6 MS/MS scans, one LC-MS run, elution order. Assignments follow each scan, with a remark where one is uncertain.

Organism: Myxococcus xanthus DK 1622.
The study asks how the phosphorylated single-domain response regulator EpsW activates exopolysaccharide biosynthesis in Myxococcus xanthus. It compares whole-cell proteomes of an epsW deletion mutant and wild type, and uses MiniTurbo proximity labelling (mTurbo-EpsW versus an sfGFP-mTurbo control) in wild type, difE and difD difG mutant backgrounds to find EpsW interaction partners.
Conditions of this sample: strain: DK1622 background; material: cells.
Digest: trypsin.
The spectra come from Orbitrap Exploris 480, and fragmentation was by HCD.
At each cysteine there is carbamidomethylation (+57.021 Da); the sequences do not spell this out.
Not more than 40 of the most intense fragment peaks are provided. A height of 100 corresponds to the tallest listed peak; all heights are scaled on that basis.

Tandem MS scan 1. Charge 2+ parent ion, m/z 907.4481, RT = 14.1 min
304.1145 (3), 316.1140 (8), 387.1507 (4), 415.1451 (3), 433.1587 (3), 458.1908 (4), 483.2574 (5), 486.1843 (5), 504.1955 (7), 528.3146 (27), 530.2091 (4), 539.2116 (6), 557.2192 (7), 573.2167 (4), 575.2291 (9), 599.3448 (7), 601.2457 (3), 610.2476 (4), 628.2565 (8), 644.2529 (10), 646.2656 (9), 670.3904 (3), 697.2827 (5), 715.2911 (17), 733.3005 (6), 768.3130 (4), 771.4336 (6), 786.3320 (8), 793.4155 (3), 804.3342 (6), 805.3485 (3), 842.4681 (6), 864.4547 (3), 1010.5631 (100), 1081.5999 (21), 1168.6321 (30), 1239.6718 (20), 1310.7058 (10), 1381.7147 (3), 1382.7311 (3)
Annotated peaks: 528.3146 [y6] | 599.3448 [y7 +A] | 670.3904 [y8 +A] | 771.4336 [y9 +T] | 842.4681 [y10 +A] | 1010.5631 [y12 +PA] | 1081.5999 [y13 +A] | 1168.6321 [y14 +S] | 1239.6718 [y15 +A] | 1310.7058 [y16 +A] | 304.1145 [b3 +STD] | 433.1587 [b4 +E] | 504.1955 [b5 +A] | 575.2291 [b6 +A] | 646.2656 [b7 +A] | 733.3005 [b8 +S] | 804.3342 [b9 +A] | 415.1451 [b4-H2O] | 486.1843 [b5-H2O] | 557.2192 [b6-H2O] | 628.2565 [b7-H2O] | 715.2911 [b8-H2O] | 786.3320 [b9-H2O] | 316.1140 [internal DEA] | 387.1507 [internal DEAA] | 483.2574 [internal PAATAA]
Call: STDEAAASAPAATAAPAAAAK, 99%
Molecular formula: C75H124N22O30 | Theoretical neutral mass: 1812.8854 Da | Bond coverage: 12 of 20 | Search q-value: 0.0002 | Taxon: Myxococcus xanthus | Precursor neutral mass: 1812.882 Da | Cleavage: one end was not made by the enzyme

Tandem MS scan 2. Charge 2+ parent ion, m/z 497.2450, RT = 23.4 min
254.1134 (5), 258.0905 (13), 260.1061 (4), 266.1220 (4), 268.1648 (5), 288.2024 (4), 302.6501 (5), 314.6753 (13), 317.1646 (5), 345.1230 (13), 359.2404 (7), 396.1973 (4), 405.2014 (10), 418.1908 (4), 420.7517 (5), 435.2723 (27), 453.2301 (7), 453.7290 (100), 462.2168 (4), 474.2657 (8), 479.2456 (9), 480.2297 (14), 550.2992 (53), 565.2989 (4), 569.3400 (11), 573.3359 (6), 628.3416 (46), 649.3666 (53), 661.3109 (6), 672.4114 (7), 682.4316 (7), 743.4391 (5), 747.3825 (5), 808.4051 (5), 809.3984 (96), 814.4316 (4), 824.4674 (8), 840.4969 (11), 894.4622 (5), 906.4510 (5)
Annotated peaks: 288.2024 [y2 +LR] | 435.2723 [y3 +F] | 550.2992 [y4 +D] | 649.3666 [y5 +V] | 809.3984 [y6 +C] | 405.2014 [y6^2] | 906.4510 [y7 +P] | 453.7290 [y7^2] | 345.1230 [b3 +SPC] | 396.1973 [y6-H2O^2] | 258.0905 [internal PC] | 260.1061 [internal CV]
Call: SPCVDFLR, 99%
Molecular formula: C43H68N12O13S | Theoretical neutral mass: 992.4750 Da | Bond coverage: 6 of 7 | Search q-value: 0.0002 | Taxon: Myxococcus xanthus | Precursor neutral mass: 992.475 Da | Cleavage: one end was not made by the enzyme

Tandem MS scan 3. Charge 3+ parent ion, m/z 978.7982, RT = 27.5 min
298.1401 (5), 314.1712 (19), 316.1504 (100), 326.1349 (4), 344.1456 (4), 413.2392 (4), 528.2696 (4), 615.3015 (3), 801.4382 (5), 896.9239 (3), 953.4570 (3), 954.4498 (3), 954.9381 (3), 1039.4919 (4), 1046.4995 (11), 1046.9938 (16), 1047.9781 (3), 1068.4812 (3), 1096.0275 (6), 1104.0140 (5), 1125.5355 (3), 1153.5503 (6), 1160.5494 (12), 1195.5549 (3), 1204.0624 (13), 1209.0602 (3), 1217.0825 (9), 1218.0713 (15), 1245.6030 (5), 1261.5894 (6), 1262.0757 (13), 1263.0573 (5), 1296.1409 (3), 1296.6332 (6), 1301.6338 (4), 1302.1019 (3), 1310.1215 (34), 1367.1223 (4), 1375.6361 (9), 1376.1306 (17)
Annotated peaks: 316.1504 [y3 +PEA] | 615.3015 [y6 +LGE] | 1204.0624 [y22^2] | 1261.5894 [y23^2 +D] | 1375.6361 [y25^2 +EV] | 314.1712 [b3 +AIE] | 413.2392 [b4 +V] | 528.2696 [b5 +D] | 1039.4919 [b19^2] | 1096.0275 [b20^2 +L] | 1160.5494 [b21^2 +E] | 1217.0825 [b22^2 +L] | 1245.6030 [b23^2 +G] | 1310.1215 [b24^2 +E] | 298.1401 [y3-H2O] | 1195.5549 [y22-NH3^2] | 1302.1019 [y24-H2O^2] | 1367.1223 [y25-NH3^2] | 326.1349 [internal EVD-H2O] | 344.1456 [internal EVD] | 1376.1306 [y25^2 M+1]
Call: AIEVDPTEAEAHRDAALCQLELGEPEA, 90%
Molecular formula: C123H196N34O47S | Theoretical neutral mass: 2933.3713 Da | Bond coverage: 10 of 26 | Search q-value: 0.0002 | Taxon: Myxococcus xanthus | Precursor neutral mass: 2933.373 Da | Cleavage: one end was not made by the enzyme

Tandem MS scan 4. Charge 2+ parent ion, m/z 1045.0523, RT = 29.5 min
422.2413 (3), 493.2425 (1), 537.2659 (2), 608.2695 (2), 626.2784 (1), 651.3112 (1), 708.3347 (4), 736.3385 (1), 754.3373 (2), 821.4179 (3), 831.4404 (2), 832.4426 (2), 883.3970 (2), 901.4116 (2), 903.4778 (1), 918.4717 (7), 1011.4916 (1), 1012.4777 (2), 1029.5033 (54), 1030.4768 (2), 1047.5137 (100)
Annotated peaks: 831.4404 [y8]
Call: VSSPIEVQYAIAPGTAMVQK, 40% or anything else, 60%
Precursor neutral mass: 2088.090 Da

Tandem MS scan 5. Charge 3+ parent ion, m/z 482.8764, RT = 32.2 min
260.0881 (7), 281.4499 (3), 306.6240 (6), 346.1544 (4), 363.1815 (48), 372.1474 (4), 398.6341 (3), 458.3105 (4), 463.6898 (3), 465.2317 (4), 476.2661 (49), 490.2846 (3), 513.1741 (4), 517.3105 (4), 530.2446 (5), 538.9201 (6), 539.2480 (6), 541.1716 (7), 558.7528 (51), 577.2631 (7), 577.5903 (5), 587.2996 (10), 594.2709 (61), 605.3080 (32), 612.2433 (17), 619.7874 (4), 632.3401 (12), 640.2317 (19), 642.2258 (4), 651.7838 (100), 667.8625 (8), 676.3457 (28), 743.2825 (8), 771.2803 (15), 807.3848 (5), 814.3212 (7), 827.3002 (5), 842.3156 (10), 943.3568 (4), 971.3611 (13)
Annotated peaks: -
Call: no reliable match
Precursor neutral mass: 1445.607 Da

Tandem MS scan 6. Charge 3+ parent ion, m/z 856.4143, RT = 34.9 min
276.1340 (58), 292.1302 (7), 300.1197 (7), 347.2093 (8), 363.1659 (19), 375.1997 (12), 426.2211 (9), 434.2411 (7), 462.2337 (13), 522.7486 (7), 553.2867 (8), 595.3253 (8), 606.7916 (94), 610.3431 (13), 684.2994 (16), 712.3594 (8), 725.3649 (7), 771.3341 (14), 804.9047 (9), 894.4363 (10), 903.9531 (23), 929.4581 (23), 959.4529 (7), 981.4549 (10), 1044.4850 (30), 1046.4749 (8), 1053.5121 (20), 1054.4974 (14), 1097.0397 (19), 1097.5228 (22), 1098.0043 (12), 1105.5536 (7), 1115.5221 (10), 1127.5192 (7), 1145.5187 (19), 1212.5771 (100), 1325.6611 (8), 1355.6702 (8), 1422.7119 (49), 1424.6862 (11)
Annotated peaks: 426.2211 [y4] | 610.3431 [y6 +AL] | 725.3649 [y7 +D] | 929.4581 [y9 +GF] | 1044.4850 [y10 +N[+0.9840]] | 522.7486 [y10^2] | 1115.5221 [y11 +A] | 1212.5771 [y12 +P] | 606.7916 [y12^2] | 1325.6611 [y13 +I] | 1422.7119 [y14 +P] | 804.9047 [y15^2 +W] | 903.9531 [y17^2 +PT] | 1053.5121 [y20^2 +PSD] | 1097.0397 [y21^2 +S] | 276.1340 [b3 +GFA] | 375.1997 [b4 +V] | 462.2337 [b5 +S] | 959.4529 [b10] | 1145.5187 [b11 +W] | 1355.6702 [b13 +PI] | 1097.5228 [y11-H2O] | 1127.5192 [b11-H2O] | 347.2093 [a4] | 434.2411 [a5] | 300.1197 [internal PSD] | 595.3253 [internal PTWPI] | 684.2994 [internal PSDPTW]
Call: GFAVSPSDPTWPIPAN[+0.9840]GFDALGGHR, 99%
Molecular formula: C117H167N31O35 | Theoretical neutral mass: 2566.2241 Da | Bond coverage: 14 of 24 | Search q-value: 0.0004 | Taxon: Myxococcus xanthus | Precursor neutral mass: 2566.221 Da